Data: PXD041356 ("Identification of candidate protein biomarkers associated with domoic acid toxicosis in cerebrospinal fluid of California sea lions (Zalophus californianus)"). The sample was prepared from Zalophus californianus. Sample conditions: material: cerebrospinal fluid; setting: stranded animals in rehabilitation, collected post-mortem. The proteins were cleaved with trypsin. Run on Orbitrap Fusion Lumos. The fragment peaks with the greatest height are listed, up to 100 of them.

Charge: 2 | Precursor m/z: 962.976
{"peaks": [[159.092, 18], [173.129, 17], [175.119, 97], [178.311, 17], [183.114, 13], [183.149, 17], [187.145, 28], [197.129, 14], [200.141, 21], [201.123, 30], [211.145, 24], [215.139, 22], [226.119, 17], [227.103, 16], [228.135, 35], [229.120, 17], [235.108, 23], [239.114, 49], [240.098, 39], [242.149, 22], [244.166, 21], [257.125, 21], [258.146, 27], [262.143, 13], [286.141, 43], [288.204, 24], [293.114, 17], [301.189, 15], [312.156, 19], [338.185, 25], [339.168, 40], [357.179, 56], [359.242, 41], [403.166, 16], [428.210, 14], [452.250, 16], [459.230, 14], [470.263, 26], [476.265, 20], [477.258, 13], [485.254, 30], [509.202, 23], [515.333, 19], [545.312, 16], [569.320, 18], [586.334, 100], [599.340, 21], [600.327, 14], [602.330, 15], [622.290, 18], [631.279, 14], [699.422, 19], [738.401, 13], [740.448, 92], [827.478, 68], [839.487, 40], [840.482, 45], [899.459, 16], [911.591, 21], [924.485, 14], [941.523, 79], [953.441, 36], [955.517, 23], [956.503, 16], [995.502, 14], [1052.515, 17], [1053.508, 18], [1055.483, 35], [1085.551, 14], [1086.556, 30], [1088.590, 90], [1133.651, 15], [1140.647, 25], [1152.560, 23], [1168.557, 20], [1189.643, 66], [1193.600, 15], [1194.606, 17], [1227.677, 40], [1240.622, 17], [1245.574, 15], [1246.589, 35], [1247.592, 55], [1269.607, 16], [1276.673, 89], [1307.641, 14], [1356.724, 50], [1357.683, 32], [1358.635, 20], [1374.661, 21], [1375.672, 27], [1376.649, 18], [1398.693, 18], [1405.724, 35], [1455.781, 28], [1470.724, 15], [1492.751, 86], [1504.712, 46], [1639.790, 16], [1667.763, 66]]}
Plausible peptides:
1. DGIFSESTFNSPQGVAIR	0.99
Formula: C84H129N23O29
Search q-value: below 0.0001
Protein match: NHL repeat-containing protein 2 (NHLRC2, A0A6J2D755)
Position in protein: 270-287
Species: Zalophus californianus
Measured neutral mass: 1923.937 Da
Fragment assignments:
y(1) 175.119
y(7) 740.448
y(10) 1088.590
y(12) 1276.673
y(14) 1492.751
y(9) 941.523
y(8) 827.478
y(11) 1189.643
b(3) 286.141
y(3) 359.242
y(13) 1405.724
GVA internal 228.135
a(3) 258.146
y(2) 288.204
y(5) 515.333
b(6)-H2O 631.279
y(9)-NH3 924.485